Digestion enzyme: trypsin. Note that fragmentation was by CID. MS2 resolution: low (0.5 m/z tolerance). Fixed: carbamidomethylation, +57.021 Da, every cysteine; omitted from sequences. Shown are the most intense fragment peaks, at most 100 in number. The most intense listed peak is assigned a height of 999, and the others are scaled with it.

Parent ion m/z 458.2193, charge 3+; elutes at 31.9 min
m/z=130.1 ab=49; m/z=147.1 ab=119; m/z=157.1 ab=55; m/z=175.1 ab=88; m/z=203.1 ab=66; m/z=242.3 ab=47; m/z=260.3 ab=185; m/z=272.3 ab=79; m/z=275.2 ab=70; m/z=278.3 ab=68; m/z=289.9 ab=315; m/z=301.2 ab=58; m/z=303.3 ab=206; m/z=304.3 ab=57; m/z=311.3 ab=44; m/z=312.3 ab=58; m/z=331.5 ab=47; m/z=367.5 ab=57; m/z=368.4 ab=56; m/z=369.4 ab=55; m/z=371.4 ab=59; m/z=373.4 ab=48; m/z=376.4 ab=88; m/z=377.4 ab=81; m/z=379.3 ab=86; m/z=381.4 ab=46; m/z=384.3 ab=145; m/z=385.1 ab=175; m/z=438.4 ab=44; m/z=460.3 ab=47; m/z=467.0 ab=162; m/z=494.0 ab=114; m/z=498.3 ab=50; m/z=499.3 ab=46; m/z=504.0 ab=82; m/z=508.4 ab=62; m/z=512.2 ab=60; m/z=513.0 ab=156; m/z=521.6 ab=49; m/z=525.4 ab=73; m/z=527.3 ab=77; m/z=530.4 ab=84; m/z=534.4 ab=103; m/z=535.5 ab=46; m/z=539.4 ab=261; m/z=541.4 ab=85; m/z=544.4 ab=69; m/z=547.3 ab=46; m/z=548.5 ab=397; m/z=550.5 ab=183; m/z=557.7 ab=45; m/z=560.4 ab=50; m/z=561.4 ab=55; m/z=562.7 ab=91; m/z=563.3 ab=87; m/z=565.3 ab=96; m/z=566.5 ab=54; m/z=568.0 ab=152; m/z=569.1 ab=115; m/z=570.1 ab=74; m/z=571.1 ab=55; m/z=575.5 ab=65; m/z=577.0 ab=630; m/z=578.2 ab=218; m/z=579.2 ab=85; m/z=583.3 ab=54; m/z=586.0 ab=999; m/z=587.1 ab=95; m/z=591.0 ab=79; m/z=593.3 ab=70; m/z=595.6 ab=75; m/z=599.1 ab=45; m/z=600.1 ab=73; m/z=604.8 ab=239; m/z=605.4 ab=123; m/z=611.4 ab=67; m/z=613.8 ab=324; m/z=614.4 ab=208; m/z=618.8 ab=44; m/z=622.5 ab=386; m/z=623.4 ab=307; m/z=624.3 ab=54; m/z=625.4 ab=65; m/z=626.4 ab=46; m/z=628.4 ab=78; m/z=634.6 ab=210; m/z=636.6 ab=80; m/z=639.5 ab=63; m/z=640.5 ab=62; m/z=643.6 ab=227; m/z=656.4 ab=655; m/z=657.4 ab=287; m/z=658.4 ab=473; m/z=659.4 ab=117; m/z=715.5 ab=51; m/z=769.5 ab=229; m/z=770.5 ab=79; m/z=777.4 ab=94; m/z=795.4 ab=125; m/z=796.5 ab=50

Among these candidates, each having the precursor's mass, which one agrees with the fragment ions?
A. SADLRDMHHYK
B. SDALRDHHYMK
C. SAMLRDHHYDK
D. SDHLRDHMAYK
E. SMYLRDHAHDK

B, peptide SDALRDHHYMK. Matched b and y fragment ions: 8 for A, 16 for B, 5 for C, 8 for D and 5 for E.

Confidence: firm
Identified fragments: 586.0 [y9++] | 577.0 [y9-H2O++] | 658.4 [b6] | 548.5 [b9++] | 613.8 [b10++] | 289.9 [y4++] | 539.4 [b9-H2O++] | 643.6 [y10++] | 578.2 [y4] | 550.5 [y8++] | 467.0 [b8++] | 795.4 [b7] | 147.1 [y1] | 659.4 [b6 isotope] | 494.0 [y7++] | 175.1 [a2] | 579.2 [y4 isotope] | 278.3 [y2] | 203.1 [b2] | 715.5 [y5] | 796.5 [b7 isotope]